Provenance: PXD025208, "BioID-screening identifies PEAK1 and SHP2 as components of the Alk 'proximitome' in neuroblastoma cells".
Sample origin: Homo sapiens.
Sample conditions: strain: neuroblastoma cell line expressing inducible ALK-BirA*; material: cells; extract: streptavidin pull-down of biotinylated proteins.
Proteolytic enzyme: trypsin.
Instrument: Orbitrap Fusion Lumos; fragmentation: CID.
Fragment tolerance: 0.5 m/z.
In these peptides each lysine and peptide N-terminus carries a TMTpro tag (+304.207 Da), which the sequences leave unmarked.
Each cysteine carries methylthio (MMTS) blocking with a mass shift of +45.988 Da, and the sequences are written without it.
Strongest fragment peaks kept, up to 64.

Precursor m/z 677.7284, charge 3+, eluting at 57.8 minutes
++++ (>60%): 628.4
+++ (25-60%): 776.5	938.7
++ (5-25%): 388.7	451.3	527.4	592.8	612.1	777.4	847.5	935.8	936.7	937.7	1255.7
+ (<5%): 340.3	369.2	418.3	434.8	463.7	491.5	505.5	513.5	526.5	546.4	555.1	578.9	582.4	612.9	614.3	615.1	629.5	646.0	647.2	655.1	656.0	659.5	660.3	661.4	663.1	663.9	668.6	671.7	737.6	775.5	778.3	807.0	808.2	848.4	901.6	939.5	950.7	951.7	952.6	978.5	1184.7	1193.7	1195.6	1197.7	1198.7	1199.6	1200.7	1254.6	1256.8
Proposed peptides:
- KMGGAMAPPMK [99%]
Modifications: only the fixed ones
Chemical formula: C71[13C]21H158N16[15N]6O21S3
Calculated monoisotopic mass: 2030.1661 Da
Error: -1.3 ppm
Share of listed intensity explained: 62%
Backbone bonds with an ion: 5 of 10
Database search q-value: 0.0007
Measured neutral mass: 2030.163 Da
Order not fixed by the main ion series: K1-A5, P9-M10
Peak labels:
- y1, 451.3
- y3 2+, 340.3
- y4, 776.5
- y4 2+, 388.7
- y5, 847.5
- y6, 978.5
- b5 2+, 527.4
- b6, 1184.7
- b6 2+, 592.8
- b7, 1255.7
- b7 2+, 628.4
- y4 M+1, 777.4
- y5 M+1, 848.4
- b7 M+1, 1256.8